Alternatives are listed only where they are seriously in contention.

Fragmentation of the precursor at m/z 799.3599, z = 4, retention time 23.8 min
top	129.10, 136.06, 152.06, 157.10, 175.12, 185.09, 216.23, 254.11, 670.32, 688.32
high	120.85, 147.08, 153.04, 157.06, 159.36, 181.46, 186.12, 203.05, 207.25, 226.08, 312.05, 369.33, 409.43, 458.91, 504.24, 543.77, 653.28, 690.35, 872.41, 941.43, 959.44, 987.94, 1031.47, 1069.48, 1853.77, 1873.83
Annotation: 175.12 y(1) +R, 690.35 y(5), 543.77 y(9)^2, 987.94 y(18)^2, 1031.47 y(19)^2 +S, 186.12 b(2) +GK, 504.24 b(6), 688.32 b(8) +PS, 872.41 b(10) +PS, 959.44 b(11) +S, 1069.48 y(9)-NH3, 670.32 b(8)-H2O, 941.43 b(11)-H2O
Proposed peptide: GKGSSSPSPSSSSSGGGPSYQNQPPSDEETRR
Confidence: strong
PTMs: none
Calculated monoisotopic mass: 3193.4144 Da
Explained intensity: 39%
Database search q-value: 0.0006
Order not fixed by the main ion series: G1-K2, G3-S6, P7-S8, P9-S10, G15-Q23, P24-D27, E28-R31

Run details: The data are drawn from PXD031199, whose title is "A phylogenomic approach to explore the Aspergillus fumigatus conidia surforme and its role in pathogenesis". Sample conditions: material: conidial surface peptides (trypsin shaving); medium: potato dextrose agar. Enzyme: trypsin. Tandem mass spectra were obtained on Q Exactive HF.